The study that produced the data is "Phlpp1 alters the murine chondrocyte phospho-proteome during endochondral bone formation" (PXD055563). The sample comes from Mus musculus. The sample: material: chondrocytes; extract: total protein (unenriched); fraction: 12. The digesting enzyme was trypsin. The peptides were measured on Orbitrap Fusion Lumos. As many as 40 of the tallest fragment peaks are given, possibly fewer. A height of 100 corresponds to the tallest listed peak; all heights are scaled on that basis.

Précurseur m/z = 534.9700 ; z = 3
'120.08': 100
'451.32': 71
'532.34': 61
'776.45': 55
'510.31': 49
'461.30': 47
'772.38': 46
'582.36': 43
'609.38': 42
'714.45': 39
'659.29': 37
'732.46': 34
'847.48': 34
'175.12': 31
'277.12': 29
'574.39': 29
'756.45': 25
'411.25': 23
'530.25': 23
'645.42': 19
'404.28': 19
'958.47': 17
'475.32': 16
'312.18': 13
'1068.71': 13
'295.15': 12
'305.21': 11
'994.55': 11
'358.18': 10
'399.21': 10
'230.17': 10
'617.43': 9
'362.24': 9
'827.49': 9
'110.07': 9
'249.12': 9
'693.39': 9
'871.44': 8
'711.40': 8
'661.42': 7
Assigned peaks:
532.34,b3
772.38,y6
714.45,b5-H2O
659.29,y5
732.46,b5
175.12,y1
530.25,y4
645.42,b4
958.47,y8
475.32,b2
312.18,y2
295.15,y2-NH3
305.21,tag ion
399.21,y3
617.43,a4
362.24,b1
110.07,H immonium
871.44,y7
Best match: [TMTpro]-GLGISVLEMSHR
Est. probability: 0.99
Modified residues: a TMTpro tag on the N-terminus
Precursor error: -0.1 ppm
Intensity explained: 38%
Protein match: Phosphoserine aminotransferase (Psat1, Q99K85)
Organism: Mus musculus
Probable co-eluting peptide: [TMTpro]-VGLSDAFVVVHR (3+), giving y3 411.25, b2 461.30, y4 510.31, b3 574.39, y5 609.38, b4 661.42, y6 756.45, b5 776.45, y7 827.49, b6 847.48, b7 994.55